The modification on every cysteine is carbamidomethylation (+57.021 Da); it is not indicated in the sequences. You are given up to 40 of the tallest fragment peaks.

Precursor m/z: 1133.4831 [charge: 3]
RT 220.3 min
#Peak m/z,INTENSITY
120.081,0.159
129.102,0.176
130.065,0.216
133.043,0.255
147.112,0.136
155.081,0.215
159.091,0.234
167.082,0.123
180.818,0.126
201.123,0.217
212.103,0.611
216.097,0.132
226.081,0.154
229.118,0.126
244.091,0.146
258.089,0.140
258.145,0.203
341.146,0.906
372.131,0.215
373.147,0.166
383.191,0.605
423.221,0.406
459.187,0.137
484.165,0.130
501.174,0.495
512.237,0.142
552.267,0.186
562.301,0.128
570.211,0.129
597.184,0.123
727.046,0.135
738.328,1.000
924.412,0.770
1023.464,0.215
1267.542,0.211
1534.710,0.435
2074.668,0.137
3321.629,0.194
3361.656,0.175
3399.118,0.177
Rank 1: VETNQDWSLMCPNECPGLDEVWGEEFEK (fairly confident)
Mods: only the fixed ones
Chemical formula: C146H212N36O52S3
Theoretical neutral mass: 3397.4213 Da
Error: +1.8 ppm
Bond coverage: 9 of 27
Protein: Ribonucleoside-diphosphate reductase large subunit (RRM1, P23921)
Residues: 342-369
Neutral mass: 3397.427 Da
Residues the ladder does not order: V1-E2, T3-C15, P16-L18, D19-E20, G23-E24, F26-E27
Identified fragments: 120.08: F immonium, 129.10: y1-H2O, 133.04: C(cam) immonium, 147.11: y1, 155.08: internal PG, 159.09: W immonium, 201.12: a2, 212.10: internal PN, 216.10: internal TN, 229.12: b2, 244.09: internal QD, 258.09: internal CP, 258.15: y2-H2O, 341.15: internal PNE, 372.13: internal CPN, 373.15: internal WGE, 383.19: internal PGLD, 423.22: y3, 501.17: internal CPNE, 512.24: y8++, 552.27: y4, 738.33: y6, 924.41: y7, 1023.46: y8, 1267.54: y10, 1534.71: y13

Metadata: The specimen is from Homo sapiens. Sample conditions: strain: HUVEC (primary human umbilical vein endothelial cells); material: endothelial cells; extract: cytoplasmic protein fraction; treatment: untreated control; method: Q Exactive, data-dependent acquisition, label-free. Enzyme: trypsin. Dissociation method: HCD.